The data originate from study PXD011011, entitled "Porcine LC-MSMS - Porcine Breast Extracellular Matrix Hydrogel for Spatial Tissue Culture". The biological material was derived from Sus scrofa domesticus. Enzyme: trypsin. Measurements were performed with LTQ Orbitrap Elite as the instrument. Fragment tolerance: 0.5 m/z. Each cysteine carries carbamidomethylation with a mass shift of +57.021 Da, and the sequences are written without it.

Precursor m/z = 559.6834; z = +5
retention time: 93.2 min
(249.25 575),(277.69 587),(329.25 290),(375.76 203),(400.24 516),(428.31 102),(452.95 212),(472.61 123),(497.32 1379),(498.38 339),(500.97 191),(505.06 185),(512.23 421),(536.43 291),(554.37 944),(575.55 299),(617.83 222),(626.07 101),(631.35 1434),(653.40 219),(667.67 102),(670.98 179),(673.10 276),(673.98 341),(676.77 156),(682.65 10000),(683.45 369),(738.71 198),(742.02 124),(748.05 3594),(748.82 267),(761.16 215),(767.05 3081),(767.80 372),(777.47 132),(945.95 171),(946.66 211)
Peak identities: 329.25 = y(3); 400.24 = y(4); 497.32 = y(5); 249.25 = y(5)²⁺; 554.37 = y(6); 277.69 = y(6)²⁺; 653.40 = y(7); 375.76 = y(8)²⁺; 452.95 = y(10)²⁺; 777.47 = b(8); 631.35 = b(20)³⁺; 682.65 = b(22)³⁺; 748.05 = b(24)³⁺; 767.05 = b(25)³⁺; 498.38 = y(5) isotope
Sequences that fit:
- GHNGLQGLP[Oxidation]GLAGHHGDQGAPGPVGPAGPR, 30%
Measured neutral mass: 2793.381 Da